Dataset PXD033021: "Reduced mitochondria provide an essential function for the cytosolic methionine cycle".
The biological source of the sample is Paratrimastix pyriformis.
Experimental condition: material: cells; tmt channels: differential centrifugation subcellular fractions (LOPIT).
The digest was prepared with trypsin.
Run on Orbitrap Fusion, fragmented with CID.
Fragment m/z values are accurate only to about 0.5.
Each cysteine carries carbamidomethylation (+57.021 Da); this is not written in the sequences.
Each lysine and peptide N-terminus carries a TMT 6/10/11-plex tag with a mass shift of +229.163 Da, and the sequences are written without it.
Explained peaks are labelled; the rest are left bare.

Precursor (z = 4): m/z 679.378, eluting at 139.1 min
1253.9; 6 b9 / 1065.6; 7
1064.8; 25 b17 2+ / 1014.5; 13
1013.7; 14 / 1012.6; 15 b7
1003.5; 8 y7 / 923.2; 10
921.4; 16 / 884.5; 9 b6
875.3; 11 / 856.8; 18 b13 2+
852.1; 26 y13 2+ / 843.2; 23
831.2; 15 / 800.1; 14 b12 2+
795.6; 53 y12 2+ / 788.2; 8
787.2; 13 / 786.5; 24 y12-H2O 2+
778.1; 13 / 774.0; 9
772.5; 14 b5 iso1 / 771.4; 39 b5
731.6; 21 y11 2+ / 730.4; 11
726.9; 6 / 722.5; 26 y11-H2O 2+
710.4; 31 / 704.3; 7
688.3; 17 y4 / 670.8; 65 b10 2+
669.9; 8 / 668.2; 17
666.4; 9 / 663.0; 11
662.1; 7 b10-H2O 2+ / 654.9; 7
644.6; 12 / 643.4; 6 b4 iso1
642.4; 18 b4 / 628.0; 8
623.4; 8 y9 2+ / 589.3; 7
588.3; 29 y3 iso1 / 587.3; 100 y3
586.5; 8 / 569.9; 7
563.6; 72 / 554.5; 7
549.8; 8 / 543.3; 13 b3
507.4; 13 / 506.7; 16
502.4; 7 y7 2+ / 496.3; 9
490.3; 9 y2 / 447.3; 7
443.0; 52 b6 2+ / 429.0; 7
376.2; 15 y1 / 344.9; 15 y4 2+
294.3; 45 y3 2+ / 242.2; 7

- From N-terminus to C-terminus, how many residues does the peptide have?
  A total of 20 residues.

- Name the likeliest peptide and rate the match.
  TLVVELQLQSEELEGETPNK
ID confidence: almost certain
Next best: none close

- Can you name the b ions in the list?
  b3, b4, b5, b6, b7, b9, b10, b12, b13 and b17.

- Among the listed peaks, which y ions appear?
  y1, y2, y3, y4, y7, y9, y11, y12 and y13.

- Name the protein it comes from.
  Guanine nucleotide-binding protein (PAPYR_234, A0ABQ8UVT2), residues 269 to 288.

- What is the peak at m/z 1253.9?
  The signal at m/z 1253.9 is annotated b9: the first 9 residues (TLVVELQLQ), charge 1+.